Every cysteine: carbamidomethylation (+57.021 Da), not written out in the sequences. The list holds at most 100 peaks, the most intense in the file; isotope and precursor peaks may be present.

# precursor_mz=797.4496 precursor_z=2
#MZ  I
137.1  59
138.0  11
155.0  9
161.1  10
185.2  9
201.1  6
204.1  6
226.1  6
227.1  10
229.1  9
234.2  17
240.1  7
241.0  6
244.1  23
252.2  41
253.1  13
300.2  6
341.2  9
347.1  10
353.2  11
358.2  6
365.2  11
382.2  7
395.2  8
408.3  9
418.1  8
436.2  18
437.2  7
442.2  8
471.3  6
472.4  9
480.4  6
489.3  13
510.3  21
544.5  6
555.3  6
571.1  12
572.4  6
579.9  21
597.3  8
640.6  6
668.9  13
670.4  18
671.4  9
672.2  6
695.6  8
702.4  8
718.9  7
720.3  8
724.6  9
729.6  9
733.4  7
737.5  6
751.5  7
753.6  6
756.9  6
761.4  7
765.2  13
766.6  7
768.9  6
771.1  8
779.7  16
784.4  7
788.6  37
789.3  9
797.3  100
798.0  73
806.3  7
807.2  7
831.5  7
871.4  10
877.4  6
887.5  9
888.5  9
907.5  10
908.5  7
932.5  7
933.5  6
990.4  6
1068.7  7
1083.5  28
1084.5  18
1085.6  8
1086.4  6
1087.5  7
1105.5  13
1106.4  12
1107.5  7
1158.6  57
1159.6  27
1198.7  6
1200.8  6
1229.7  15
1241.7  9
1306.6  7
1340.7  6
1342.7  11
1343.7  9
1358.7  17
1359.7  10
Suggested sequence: K[Label:13C(6)15N(2)]VEAPETNIDK[Label:13C(6)15N(2)]TPK[Label:13C(6)15N(2)]
Est. probability: 99%
Next best: -
Mods: a heavy SILAC label on K1, a heavy SILAC label on K11 and a heavy SILAC label on K14; Calculated mass: 1592.8836 Da; Error: +0.7 ppm; Protein match: Zinc finger CCCH domain-containing protein 11A (ZC3H11A, O75152); Protein's organism: Homo sapiens; Stretches of unproven order: K1-V2, P5-E6
Peak labels: y1-H2O = 137.1, y1 = 155.0, y2-H2O = 234.2, y2 = 252.2, b3-H2O = 347.1, y3 = 353.2, b3 = 365.2, a4 = 408.3, b4-H2O = 418.1, b4 = 436.2, b4 13C = 437.2, y4-H2O = 471.3, y4 = 489.3, y10++ = 579.9, precursor-H2O++ = 788.6, y7 = 831.5, b8 = 877.4, y8 = 932.5, b9 = 990.4, b10-H2O = 1087.5, b10 = 1105.5, y10 = 1158.6, y10 13C = 1159.6, y11 = 1229.7, b11 = 1241.7, y12-H2O = 1340.7, b12 = 1342.7, b12 13C = 1343.7, y12 = 1358.7, y12 13C = 1359.7

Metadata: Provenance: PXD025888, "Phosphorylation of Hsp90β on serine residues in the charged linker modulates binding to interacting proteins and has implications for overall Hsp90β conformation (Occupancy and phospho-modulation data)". Species sampled: Homo sapiens. Measurements were performed with Orbitrap Fusion as the instrument. Fragments were measured at unit resolution, so match them within 0.5 m/z.